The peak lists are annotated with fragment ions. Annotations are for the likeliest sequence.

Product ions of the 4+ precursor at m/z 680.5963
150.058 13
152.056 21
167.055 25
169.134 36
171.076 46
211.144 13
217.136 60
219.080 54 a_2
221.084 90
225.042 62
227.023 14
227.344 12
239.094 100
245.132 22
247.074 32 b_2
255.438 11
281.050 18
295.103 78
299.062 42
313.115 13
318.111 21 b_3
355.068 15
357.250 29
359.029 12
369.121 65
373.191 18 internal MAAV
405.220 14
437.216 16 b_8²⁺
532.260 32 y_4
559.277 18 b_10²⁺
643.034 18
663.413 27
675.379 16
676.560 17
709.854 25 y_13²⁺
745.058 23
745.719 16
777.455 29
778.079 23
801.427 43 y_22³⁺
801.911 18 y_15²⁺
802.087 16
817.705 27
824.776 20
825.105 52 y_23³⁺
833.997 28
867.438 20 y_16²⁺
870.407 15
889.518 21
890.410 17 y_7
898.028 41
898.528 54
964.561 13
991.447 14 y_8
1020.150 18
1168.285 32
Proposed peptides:
  DMAAVQRTLMALGSLAVTKN(+0.98)DGHYR - very likely
Mods: deamidation on N20
Elemental formula: C115H191N35O37S2
Intensity explained: 23%
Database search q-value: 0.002

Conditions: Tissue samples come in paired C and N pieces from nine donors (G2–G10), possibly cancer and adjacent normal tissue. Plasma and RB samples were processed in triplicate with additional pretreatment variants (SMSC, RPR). The protein sample was treated with trypsin for digestion. The method of fragmentation was HCD.